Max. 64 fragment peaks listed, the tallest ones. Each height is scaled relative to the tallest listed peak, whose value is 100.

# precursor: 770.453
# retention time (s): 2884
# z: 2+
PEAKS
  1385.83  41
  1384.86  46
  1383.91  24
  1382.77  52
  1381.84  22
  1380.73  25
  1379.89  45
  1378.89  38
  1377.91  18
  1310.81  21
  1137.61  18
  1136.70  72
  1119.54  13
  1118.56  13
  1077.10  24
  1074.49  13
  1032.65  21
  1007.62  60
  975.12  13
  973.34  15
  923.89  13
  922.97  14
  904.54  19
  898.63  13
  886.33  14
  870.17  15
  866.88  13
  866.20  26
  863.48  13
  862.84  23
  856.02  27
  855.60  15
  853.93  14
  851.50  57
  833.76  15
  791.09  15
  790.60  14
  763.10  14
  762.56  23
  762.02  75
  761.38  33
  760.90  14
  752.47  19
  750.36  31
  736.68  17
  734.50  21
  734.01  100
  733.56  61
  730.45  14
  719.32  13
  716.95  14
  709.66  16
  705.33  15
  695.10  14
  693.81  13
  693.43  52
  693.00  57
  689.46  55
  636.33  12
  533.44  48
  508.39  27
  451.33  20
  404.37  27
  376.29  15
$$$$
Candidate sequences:
1) [+304.2071]-VEGVTNQGK[+304.2071], high
Mods: a TMTpro tag on the N-terminus and a TMTpro tag on K9
Elemental formula: C54[13C]14H116N14[15N]4O21
Calculated monoisotopic mass: 1538.8914 Da
Bonds covered: 7 of 8
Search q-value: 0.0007
Protein's organism: Macaca mulatta
Measured neutral mass: 1538.891 Da
Assignments: 376.29: a1 | 404.37: b1 | 451.33: y1 | 508.39: y2 | 533.44: b2 | 636.33: y3 | 689.46: b4 | 750.36: y4 | 761.38: prec-H2O++ | 790.60: b5 | 851.50: y5 | 904.54: b6 | 1007.62: y7 | 1032.65: b7 | 1136.70: y8 | 1137.61: y8 13C

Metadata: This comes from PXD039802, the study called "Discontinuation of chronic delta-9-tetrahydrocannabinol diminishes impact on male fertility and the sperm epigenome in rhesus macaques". This sample is of Macaca mulatta origin. Protein cleavage by trypsin. Source instrument: Orbitrap Fusion. Fragment m/z values are accurate only to about 0.5.